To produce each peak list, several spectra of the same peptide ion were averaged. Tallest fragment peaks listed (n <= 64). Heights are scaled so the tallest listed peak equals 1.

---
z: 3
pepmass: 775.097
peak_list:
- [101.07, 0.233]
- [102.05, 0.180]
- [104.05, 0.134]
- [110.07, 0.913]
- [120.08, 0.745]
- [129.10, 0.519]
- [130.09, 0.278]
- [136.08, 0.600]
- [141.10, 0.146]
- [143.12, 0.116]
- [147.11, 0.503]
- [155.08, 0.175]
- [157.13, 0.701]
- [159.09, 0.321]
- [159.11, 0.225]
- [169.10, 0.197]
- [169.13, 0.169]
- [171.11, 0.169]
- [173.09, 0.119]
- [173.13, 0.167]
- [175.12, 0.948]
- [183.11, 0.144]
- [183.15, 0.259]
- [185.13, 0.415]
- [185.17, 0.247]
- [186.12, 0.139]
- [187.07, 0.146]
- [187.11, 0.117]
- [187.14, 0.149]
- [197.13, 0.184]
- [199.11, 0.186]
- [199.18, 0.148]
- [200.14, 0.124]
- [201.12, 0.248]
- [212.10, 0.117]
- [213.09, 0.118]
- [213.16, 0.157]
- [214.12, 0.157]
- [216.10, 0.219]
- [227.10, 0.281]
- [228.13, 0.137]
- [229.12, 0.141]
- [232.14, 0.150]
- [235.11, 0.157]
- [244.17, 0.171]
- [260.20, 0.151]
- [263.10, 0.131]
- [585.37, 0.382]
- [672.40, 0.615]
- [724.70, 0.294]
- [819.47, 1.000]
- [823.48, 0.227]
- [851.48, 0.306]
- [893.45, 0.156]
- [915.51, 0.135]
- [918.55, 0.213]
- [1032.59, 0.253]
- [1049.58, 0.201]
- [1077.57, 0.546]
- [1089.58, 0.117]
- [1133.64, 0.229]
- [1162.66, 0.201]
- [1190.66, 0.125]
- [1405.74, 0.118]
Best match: ALADNRPLPEITNVFSPTLVR 99%
Mods: none
Calculated mass: 2322.2696 Da
Intensity explained: 43%
Bond coverage: 10 of 20
From protein: HTH-type transcriptional regulator GalR (galR, P03024)
Species: Escherichia coli
Residues whose order the peaks leave open: A1-L2, A3-L8, P9-E10, P17-V20
Marked peaks:
- 102.05: E immonium
- 120.08: F immonium
- 157.13: a2
- 175.12: y1
- 185.13: b2
- 585.37: y5
- 672.40: y6
- 819.47: y7
- 823.48: a8
- 851.48: b8
- 918.55: y8
- 1032.59: y9
- 1049.58: a10
- 1077.57: b10
- 1133.64: y10
- 1162.66: a11
- 1190.66: b11
- 1405.74: b13

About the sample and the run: Origin (species): Escherichia coli. Note that fragmentation was by HCD.